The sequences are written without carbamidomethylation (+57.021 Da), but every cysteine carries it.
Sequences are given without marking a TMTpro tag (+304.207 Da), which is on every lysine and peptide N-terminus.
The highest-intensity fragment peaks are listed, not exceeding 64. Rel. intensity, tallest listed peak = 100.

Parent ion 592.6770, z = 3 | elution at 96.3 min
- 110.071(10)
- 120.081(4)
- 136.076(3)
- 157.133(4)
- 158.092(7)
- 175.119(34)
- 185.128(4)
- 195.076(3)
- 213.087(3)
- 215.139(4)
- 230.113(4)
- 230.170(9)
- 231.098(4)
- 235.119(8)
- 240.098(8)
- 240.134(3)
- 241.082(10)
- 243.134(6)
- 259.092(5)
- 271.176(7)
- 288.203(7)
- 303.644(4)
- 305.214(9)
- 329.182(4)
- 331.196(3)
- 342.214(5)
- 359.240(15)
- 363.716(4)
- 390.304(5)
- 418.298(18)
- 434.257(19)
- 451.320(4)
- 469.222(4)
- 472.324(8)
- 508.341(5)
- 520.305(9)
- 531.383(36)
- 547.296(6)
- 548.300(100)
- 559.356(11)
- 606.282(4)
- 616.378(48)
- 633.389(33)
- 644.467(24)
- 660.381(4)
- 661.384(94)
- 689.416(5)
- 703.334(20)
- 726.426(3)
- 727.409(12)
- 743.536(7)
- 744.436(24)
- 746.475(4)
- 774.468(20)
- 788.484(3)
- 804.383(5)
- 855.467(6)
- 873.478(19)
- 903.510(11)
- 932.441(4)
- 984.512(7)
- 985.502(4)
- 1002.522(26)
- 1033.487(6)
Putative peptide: ILIVTQTPHYMR
Match probability: 0.99
Other possibilities: none
Calculated mass: 1775.0089 Da | Backbone bonds with an ion: 10 of 11 | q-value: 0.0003 | From protein: La-related protein 1 (LARP1, Q6PKG0) | Organism: Homo sapiens
Labelled peaks: {"175.119": "y(1) +R", "469.222": "y(3) +YM", "606.282": "y(4) +H", "303.644": "y(4)^2", "703.334": "y(5) +P", "804.383": "y(6) +T", "932.441": "y(7) +Q", "1033.487": "y(8) +T", "418.298": "b(1) +I", "531.383": "b(2) +L", "644.467": "b(3) +I", "743.536": "b(4) +V", "158.092": "y(1)-NH3", "390.304": "a(1)", "329.182": "VTQ internal", "110.071": "H immonium", "136.076": "Y immonium", "305.214": "intact tag"}
Probably co-isolated: ENLLEEQGSIALR (3+), giving y(2) 288.203, y(3) 359.240, y(4) 472.324, b(2) 548.300, y(5) 559.356, y(6) 616.378, b(3) 661.384, y(7) 744.436, b(4) 774.468, y(8) 873.478, b(5) 903.510, y(9) 1002.522

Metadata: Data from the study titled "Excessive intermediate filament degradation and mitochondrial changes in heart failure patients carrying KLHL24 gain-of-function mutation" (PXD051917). In terms of species, the sample is from Homo sapiens. enzyme=trypsin. Tandem mass spectra were obtained on Orbitrap Exploris 480 by means of HCD fragmentation.